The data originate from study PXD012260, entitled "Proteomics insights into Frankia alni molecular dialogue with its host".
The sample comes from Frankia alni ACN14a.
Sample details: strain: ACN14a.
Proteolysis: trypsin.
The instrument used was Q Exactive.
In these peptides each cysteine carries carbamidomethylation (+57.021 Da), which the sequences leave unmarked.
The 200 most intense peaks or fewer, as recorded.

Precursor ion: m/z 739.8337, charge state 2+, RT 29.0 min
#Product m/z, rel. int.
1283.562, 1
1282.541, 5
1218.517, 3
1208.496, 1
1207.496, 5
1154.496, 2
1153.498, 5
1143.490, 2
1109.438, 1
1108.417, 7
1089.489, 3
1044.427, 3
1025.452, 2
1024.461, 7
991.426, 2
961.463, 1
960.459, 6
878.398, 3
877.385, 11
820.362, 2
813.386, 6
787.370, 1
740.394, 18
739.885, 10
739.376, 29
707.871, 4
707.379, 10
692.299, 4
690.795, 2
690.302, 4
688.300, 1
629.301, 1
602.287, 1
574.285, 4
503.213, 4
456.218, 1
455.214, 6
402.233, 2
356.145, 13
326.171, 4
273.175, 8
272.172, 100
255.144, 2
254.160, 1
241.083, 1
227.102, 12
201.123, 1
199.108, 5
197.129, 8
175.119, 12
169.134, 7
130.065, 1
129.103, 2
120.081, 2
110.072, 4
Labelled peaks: y1+ +R (175.12), y2+ +P (272.17), y6+ (692.30), y8+ +GA (820.36), y9+ +G (877.39), y10+ +F (1024.46), y11+ +E (1153.50), y12+ +E (1282.54), y13++ +P (690.30), b2+ +VP (197.13), b3+ +E (326.17), b4+ +E (455.21), b5+ +F (602.29), b8+ +GGA (787.37), b10+ +GM[+15.9949] (991.43), b12+ +TD (1207.50), y2-H2O+ (254.16), y2-NH3+ (255.14), y9-CH4SO+ (813.39), y10-CH4SO+ (960.46), a2+ (169.13), a5+ (574.29), int. PE-CO (199.11), int. PE (227.10), int. PEE (356.15), int. PEEF (503.21), Imm-F (120.08), y2+ isotope (273.18), b4+ isotope (456.22), y10-CH4SO+ isotope (961.46), y11+ isotope (1154.50), b12+ isotope (1208.50)
Call: VPEEFGGAGM[+15.9949]TDPR [very strong]
Molecular formula: C62H95N17O23S
Share of listed intensity explained: 69%
Cleavages seen: 10 of 13
Protein: Acyl-CoA dehydrogenase, long-chain specific (LCAD) (FRAAL2362, Q0RN78)
Position in protein: 56-69